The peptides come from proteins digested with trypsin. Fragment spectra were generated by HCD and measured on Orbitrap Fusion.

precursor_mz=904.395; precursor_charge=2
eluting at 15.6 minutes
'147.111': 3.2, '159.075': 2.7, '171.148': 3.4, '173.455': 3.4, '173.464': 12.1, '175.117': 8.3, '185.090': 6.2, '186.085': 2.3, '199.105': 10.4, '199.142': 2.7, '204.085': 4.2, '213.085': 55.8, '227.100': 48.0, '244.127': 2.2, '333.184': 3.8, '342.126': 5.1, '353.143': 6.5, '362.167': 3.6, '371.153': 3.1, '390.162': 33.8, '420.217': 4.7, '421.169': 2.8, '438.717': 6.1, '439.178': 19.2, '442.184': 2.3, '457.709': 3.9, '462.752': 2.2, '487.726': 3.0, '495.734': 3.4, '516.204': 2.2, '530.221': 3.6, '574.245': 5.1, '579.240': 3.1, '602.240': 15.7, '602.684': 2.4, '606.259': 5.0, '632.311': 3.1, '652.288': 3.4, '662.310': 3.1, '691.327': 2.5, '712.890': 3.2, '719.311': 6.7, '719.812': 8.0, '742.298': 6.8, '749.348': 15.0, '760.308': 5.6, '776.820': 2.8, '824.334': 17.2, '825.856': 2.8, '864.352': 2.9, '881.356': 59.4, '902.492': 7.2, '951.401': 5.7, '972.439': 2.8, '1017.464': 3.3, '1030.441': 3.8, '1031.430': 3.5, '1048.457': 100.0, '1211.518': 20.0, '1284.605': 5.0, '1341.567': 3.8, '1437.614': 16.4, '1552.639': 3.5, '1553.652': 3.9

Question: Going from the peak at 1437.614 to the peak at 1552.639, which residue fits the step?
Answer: The peaks are 115.025 apart, matching aspartate (D) with residue mass 115.027.

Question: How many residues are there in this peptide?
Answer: Residues: 17.

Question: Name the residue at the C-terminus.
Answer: The residue is arginine (R).

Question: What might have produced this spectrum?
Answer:
#1 GTPDPEYPSDSNQSGTR (99%)

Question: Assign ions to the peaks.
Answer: {"y10": 1048.46, "internal PEY": 390.16, "y11": 1211.52, "internal PDPE": 439.18, "y13": 1437.61, "internal PDPEY": 602.24, "y7": 749.35, "y1": 175.12, "y13^2+ isotope": 719.81, "b7-H2O": 742.30, "y13^2+": 719.31, "b4-H2O": 353.14, "y9": 951.40, "b7": 760.31, "internal DPE": 342.13, "internal PEYPS": 574.25, "y11^2+": 606.26, "y4": 420.22, "y14 isotope": 1553.65, "y10-H2O": 1030.44, "y3": 333.18, "y10-NH3": 1031.43, "y14": 1552.64, "b6-H2O": 579.24, "b4": 371.15, "y6": 662.31, "y14^2+": 776.82, "b2": 159.08}

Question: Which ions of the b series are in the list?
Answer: b2, b4 and b7.